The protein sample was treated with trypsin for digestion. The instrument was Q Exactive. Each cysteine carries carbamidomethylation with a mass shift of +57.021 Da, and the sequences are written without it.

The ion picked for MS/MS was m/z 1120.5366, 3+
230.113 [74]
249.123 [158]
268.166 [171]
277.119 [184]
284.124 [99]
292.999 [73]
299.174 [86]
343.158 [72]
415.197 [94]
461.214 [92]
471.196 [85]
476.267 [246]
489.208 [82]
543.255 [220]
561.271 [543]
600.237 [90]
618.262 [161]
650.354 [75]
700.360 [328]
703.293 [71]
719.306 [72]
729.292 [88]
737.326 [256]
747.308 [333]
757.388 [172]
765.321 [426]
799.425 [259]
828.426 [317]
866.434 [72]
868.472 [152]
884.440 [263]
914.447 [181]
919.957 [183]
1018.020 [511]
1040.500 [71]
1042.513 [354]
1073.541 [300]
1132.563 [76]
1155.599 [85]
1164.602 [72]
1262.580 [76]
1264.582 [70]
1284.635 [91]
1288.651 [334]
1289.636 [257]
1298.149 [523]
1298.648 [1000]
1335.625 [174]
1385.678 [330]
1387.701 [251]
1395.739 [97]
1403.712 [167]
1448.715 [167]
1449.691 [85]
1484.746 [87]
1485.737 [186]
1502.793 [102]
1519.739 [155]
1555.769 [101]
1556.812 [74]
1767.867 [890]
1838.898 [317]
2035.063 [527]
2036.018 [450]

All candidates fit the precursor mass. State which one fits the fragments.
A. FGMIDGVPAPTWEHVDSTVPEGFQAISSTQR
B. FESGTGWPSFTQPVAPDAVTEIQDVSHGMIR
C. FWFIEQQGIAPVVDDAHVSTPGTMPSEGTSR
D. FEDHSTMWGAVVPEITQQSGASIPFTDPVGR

B, i.e. FESGTGWPSFTQPVAPDAVTEIQDVSHGMIR. Matched fragment ions of the b and y series: 0 for A, 19 for B, 0 for C and 2 for D.

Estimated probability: 99%
Identified fragments: 230.113 is int(TQ), 249.123 is a2+, 268.166 is int(PVA), 277.119 is b2+, 284.124 is int(APD), 476.267 is y4+, 561.271 is int(PSFTQ), 700.360 is y6+, 737.326 is a7+, 747.308 is b7-H2O+, 765.321 is b7+, 799.425 is y7+, 884.440 is y16++, 914.447 is y8+, 919.957 is y17++, 1018.020 is y19++, 1042.513 is y9+, 1073.541 is y20-NH3++, 1132.563 is y21++, 1155.599 is y10+, 1284.635 is y11+, 1289.636 is y24-NH3++, 1298.149 is y24++, 1298.648 is y24++ 13C, 1385.678 is y12+, 1484.746 is y13+, 1555.769 is y14+, 1767.867 is y16+, 1838.898 is y17+